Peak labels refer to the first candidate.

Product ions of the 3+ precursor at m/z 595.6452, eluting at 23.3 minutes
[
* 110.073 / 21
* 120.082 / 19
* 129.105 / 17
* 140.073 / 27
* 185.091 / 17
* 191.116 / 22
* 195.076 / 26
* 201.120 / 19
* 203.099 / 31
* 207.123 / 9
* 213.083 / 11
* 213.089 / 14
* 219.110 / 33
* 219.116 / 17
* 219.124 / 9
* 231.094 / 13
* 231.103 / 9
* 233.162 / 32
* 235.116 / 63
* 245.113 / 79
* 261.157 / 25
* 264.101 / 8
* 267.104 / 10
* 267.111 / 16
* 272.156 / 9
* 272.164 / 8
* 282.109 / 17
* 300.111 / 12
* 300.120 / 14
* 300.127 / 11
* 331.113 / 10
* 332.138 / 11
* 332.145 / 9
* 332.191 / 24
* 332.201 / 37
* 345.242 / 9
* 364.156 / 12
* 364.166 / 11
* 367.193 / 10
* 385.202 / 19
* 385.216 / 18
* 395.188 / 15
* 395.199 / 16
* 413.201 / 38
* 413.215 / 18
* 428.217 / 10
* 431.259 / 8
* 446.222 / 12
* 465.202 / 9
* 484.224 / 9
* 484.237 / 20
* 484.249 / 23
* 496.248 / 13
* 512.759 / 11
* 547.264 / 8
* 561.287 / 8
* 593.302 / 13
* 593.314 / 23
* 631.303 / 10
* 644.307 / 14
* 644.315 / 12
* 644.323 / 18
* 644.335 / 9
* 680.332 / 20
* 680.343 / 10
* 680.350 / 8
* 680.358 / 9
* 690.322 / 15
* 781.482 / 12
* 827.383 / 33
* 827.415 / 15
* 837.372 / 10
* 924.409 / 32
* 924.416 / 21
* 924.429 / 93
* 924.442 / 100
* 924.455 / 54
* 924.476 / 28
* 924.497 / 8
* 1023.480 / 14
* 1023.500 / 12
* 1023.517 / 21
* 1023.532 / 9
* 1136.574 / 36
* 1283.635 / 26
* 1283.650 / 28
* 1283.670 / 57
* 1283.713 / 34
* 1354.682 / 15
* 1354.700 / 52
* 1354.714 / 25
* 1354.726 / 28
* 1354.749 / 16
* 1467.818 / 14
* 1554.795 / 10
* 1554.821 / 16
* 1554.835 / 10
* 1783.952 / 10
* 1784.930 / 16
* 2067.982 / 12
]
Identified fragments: 245.113 y2 | 332.145 y3 | 561.287 y5 | 690.322 y6 | 827.383 y7 | 924.442 y8 | 1023.517 y9 | 1136.574 y10 | 1283.670 y11 | 1354.700 y12 | 1467.818 y13 | 1554.821 y14 | 231.094 b2 | 213.089 b2-H2O | 300.120 b3-H2O | 413.201 b4-H2O | 484.237 b5-H2O | 631.303 b6-H2O | 203.099 a2 | 272.164 int SLA | 332.201 int LAF | 364.166 int PHE | 431.259 int AFIV | 446.222 int ETKS | 465.202 int PHET | 496.248 int HETK | 593.302 int PHETK | 680.332 int PHETKS | 110.073 immonium H | 120.082 immonium F
Putative IDs:
- ETSLAFIVPHETKSPE (0.99)
PTMs: none
Explained intensity: 37%
Bond coverage: 12 of 15
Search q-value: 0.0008
Measured neutral mass: 1783.914 Da

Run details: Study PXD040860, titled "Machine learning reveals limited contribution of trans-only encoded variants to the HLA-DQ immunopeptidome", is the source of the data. Sample from Homo sapiens. Experimental condition: run type: fraction series; strain: IHW09100; material: HLA-homozygous B lymphoblastoid cells; medium: RPMI with 15% fetal bovine serum and sodium pyruvate; extract: HLA-DQ-bound peptides (SPVL3 antibody affinity eluate); fraction: RP-HPLC fraction 21. Protease digestion: not performed. For these measurements the instrument was TripleTOF 5600.